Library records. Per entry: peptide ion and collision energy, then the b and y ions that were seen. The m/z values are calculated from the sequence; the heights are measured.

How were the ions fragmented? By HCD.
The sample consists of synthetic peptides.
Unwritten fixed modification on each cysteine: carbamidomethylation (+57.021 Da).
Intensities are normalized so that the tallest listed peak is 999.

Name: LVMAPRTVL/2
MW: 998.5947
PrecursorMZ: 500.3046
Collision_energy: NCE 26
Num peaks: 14
132.102 30 y1
213.160 340 b2
293.190 40 y5^2+
344.200 70 b3
394.228 40 y7^2+
415.237 20 b4
434.757 30 b8^2+
443.763 20 y8^2+
585.372 300 y5
656.409 220 y6
769.439 10 b7
787.449 999 y7
868.507 40 b8
886.518 50 y8

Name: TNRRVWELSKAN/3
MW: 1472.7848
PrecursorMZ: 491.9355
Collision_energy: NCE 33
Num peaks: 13
133.061 689 y1
204.098 183 y2
264.654 56 b4^2+
332.193 28 y3
407.228 14 b6^2+
419.225 42 y4
471.749 253 b7^2+
528.300 155 b4
532.309 42 y5
571.807 422 b9^2+
635.854 999 b10^2+
661.352 28 y6
671.373 253 b11^2+

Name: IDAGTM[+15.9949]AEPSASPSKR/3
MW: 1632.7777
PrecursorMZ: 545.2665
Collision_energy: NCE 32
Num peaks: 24
175.119 70 y1
229.118 390 b2
287.669 20 y5^2+
300.155 40 b3
357.177 20 b4
390.246 10 y3
415.230 310 y8^2+
458.225 20 b5
479.751 20 y9^2+
487.299 180 y4
515.270 30 y10^2+
574.331 150 y5
588.788 110 y11^2+
605.260 40 b6
639.311 60 y12^2+
667.822 160 y13^2+
676.297 30 b7
703.341 240 y14^2+
732.400 110 y7
760.854 260 y15^2+
829.453 999 y8
958.495 110 y9
1029.532 90 y10
1176.568 10 y11

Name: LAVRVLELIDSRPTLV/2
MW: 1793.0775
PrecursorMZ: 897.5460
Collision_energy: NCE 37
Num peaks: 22
185.128 90 b2
231.170 60 y2
284.197 40 b3
429.271 100 y4
440.298 110 b4
539.366 30 b5
652.450 50 b6
672.404 999 y6
683.414 190 b12^2+
781.493 160 b7
787.431 80 y7
805.485 20 y14^2+
839.007 20 b15^2+
894.577 90 b8
900.515 60 y8
1007.661 90 b9
1013.599 110 y9
1122.688 829 b10
1142.642 80 y10
1209.720 40 b11
1255.726 130 y11
1354.794 70 y12

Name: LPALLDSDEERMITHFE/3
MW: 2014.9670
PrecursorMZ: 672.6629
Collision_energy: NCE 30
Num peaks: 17
148.060 354 y1
211.144 430 b2
282.181 707 b3
295.129 338 y2
395.265 231 b4
432.188 215 y3
508.349 61 b5
531.755 92 y8^2+
533.235 154 y4
596.277 61 y9^2+
646.320 61 y5
697.306 200 y11^2+
754.820 538 y12^2+
811.362 999 y13^2+
867.904 799 y14^2+
903.422 999 y15^2+
951.949 338 y16^2+

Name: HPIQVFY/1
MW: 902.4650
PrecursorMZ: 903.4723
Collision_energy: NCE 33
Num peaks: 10
182.081 20 y1
235.119 999 b2
329.150 100 y2
348.203 240 b3
428.218 20 y3
476.262 340 b4
556.277 50 y4
575.330 190 b5
722.398 180 b6
766.413 70 y6

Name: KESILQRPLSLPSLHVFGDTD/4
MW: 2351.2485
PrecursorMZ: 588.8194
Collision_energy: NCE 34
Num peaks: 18
134.045 999 y1
235.092 240 y2
258.145 60 b2
345.177 30 b3
428.256 40 b7^2+
458.261 30 b4
533.324 20 b9^2+
567.333 350 b15^3+
576.840 150 b10^2+
600.356 130 b16^3+
633.382 110 b11^2+
649.379 30 b17^3+
706.728 250 b19^3+
725.425 80 b13^2+
740.411 30 b20^3+
781.967 220 b14^2+
850.496 80 b15^2+
900.031 30 b16^2+

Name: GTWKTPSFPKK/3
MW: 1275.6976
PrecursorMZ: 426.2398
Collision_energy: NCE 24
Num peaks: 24
147.113 100 y1
159.076 420 b2
186.634 100 y3^2+
260.168 50 y4^2+
275.208 60 y2
287.653 20 b5^2+
336.179 30 b6^2+
352.211 130 y6^2+
372.261 659 y3
379.695 30 b7^2+
402.734 60 y7^2+
466.782 220 y8^2+
473.251 50 b4
519.329 190 y4
559.821 999 y9^2+
565.803 20 b10^2+
574.298 130 b5
606.361 170 y5
610.345 20 y10^2+
703.414 240 y6
758.383 220 b7
804.461 220 y7
905.452 30 b8
932.556 20 y8

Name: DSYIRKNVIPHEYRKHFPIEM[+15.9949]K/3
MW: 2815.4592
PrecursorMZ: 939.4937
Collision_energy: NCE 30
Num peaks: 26
147.113 200 y1
294.148 714 y2
366.130 143 b3
423.191 228 y3
488.764 143 b8^2+
545.306 171 b9^2+
593.833 114 b10^2+
633.328 913 y5
635.315 171 b5
662.362 171 b11^2+
682.861 143 y10^2+
726.883 171 b12^2+
747.382 114 y11^2+
763.410 86 b6
780.396 314 y6
864.438 457 y13^2+
886.466 171 b14^2+
917.455 114 y7
950.513 485 b15^2+
976.521 171 b8
1019.042 599 b16^2+
1089.605 542 b9
1092.577 999 b17^2+
1141.103 114 b18^2+
1197.645 257 b19^2+
1262.166 485 b20^2+

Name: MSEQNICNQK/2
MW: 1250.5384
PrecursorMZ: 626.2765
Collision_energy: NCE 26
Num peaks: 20
147.113 122 y1
219.080 219 b2
275.171 73 y2
348.122 122 b3
389.214 244 y3
452.719 73 y7^2+
476.181 122 b4
517.240 146 y8^2+
549.245 999 y4
560.756 195 y9^2+
590.224 122 b5
662.329 292 y5
703.308 146 b6
776.372 658 y6
863.339 49 b7
904.431 487 y7
977.382 49 b8
1033.473 268 y8
1105.440 24 b9
1120.505 366 y9

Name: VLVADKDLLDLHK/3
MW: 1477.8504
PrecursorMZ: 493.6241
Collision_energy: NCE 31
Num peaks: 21
147.113 80 y1
213.160 430 b2
284.172 100 y2
312.228 20 b3
313.187 10 y5^2+
369.729 10 y6^2+
397.256 140 y3
491.290 110 y8^2+
512.283 110 y4
548.803 160 y9^2+
584.322 470 y10^2+
625.367 170 y5
633.856 999 y11^2+
690.398 300 y12^2+
738.451 80 y6
741.414 20 b7
853.478 150 y7
854.498 80 b8
981.573 30 y8
1096.600 50 y9
1167.637 40 y10

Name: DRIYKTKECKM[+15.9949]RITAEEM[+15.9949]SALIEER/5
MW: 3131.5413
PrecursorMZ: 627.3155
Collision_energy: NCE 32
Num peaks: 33
175.119 200 y1
272.135 20 b2
273.648 80 y4^2+
304.162 330 y2
330.190 50 y5^2+
389.216 10 b6^2+
433.204 529 y3
453.264 50 b7^2+
517.785 30 b8^2+
542.613 20 b12^3+
546.288 909 y4
548.283 90 b4
555.282 10 y14^3+
597.800 50 b9^2+
613.990 30 b14^3+
637.669 60 b15^3+
659.372 999 y5
661.848 20 b10^2+
676.378 40 b5
680.684 340 b16^3+
723.698 529 b17^3+
730.409 140 y6
735.366 10 b11^2+
754.369 20 y13^2+
772.710 190 b18^3+
777.425 20 b6
801.720 130 b19^3+
813.416 10 b12^2+
817.441 130 y7
819.731 80 y20^3+
825.399 60 b20^3+
1020.522 20 b16^2+
1085.043 30 b17^2+